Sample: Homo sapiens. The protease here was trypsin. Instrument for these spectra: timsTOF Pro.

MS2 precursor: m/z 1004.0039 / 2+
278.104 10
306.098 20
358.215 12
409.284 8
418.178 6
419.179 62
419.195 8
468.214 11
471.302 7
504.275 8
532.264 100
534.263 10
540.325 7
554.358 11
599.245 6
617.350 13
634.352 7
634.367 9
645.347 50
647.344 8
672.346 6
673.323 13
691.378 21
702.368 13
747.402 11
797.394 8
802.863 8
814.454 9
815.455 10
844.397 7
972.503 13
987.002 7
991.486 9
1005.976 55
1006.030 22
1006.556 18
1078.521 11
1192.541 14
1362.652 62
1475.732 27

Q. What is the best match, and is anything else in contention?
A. C[Propionamide]MILIGIDEEQGPQVYK (confident, 99%)

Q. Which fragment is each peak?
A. 278.104 [a2] | 306.098 [b2] | 358.215 [MIL internal] | 419.179 [b3] | 471.302 [MILI internal] | 532.264 [b4] | 617.350 [a5] | 634.352 [y5] | 645.347 [b5] | 673.323 [y12-NH3^2+] | 691.378 [y6] | 702.368 [b6] | 815.455 [b7] | 1192.541 [y10] | 1362.652 [y12] | 1475.732 [y13]

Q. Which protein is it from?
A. Proteasome subunit alpha type-6 (PSMA6, P60900), residues 137 to 153.